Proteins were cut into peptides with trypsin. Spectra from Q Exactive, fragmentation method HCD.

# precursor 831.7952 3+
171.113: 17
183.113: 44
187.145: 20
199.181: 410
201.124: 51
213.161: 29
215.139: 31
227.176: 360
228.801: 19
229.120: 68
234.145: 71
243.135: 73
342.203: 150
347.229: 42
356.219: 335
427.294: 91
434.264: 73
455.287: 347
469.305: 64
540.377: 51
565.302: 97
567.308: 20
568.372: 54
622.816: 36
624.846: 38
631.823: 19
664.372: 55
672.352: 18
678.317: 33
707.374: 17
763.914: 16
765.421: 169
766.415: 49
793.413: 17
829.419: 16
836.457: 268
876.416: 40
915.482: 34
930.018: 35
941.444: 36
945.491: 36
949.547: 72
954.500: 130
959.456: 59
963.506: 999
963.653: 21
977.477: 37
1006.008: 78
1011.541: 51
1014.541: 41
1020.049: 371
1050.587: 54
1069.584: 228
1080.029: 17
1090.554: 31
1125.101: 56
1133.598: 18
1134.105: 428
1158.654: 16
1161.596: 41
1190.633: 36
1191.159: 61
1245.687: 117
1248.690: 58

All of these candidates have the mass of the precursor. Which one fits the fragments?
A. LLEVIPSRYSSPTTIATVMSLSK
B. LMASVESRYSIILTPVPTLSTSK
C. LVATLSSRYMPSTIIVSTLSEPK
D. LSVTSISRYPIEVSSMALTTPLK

Option A: LLEVIPSRYSSPTTIATVMSLSK. The number of matched b and y ions is 22 for A, 3 for B, 2 for C and 2 for D.

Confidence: 99%
Annotated peaks:
- 183.113: int(TV-18)
- 187.145: int(TI-28)
- 199.181: a2
- 201.124: int(TV)
- 213.161: int(VI)
- 215.139: int(TI)
- 227.176: b2
- 229.120: int(EV)
- 234.145: y2
- 243.135: int(LE)
- 342.203: int(LEV)
- 347.229: y3
- 356.219: b3
- 427.294: a4
- 434.264: y4
- 455.287: b4
- 540.377: a5
- 565.302: y5
- 568.372: b5
- 624.846: y12(2+)
- 664.372: y6
- 763.914: b14-18(2+)
- 765.421: y7
- 793.413: y15(2+)
- 836.457: y8
- 949.547: y9
- 954.500: y18-18(2+)
- 963.506: y18(2+)
- 1011.541: y19-17(2+)
- 1020.049: y19(2+)
- 1050.587: y10
- 1069.584: y20(2+)
- 1125.101: y21-18(2+)
- 1134.105: y21(2+)
- 1158.654: b10
- 1245.687: b11
- 1248.690: y12